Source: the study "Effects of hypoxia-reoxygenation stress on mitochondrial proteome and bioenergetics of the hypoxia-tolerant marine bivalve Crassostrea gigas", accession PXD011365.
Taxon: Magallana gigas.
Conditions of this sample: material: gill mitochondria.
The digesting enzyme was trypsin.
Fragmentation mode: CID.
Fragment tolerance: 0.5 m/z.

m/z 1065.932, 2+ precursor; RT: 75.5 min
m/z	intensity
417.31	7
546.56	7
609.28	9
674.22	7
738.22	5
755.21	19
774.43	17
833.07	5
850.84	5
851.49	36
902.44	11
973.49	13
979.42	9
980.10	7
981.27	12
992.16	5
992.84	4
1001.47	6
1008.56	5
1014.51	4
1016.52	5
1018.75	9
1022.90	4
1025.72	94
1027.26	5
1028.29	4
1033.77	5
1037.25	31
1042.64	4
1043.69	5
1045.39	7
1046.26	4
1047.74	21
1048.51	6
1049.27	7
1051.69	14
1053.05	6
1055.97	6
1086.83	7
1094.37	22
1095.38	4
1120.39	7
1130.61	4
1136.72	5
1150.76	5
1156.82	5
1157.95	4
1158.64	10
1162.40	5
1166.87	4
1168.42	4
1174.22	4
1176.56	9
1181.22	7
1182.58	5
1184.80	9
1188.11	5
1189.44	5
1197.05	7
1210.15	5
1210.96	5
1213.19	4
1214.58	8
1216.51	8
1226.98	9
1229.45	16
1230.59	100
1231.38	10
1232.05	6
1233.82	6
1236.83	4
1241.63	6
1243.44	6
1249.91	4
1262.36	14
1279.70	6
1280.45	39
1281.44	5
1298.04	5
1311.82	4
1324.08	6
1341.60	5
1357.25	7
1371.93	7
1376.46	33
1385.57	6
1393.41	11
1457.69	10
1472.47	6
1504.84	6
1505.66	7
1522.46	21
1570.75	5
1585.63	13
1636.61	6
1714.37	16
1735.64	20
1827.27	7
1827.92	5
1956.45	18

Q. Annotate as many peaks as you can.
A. 1280.45 is b10; 851.49 is y7; 1376.46 is y11; 1037.25 is y8; 1094.37 is b9; 1522.46 is b12; 1735.64 is b14; 755.21 is b6; 1262.36 is b10-H2O or y10-NH3; 981.27 is b8; 1393.41 is b11; 609.28 is y5; 1636.61 is b13; 1281.44 is b10 13C; 738.22 is y6; 1095.38 is b9 13C

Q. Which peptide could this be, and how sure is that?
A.
1. EM[+15.9949]GYEEPELWLENVDDM[+15.9949]	near certain

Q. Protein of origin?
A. Cytochrome c oxidase subunit 5A, mitochondrial (CGI_10015197, K1PVD7), residues 145 to 161; the same sequence is also encoded elsewhere (other genes: 5).

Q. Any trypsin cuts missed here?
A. No, none.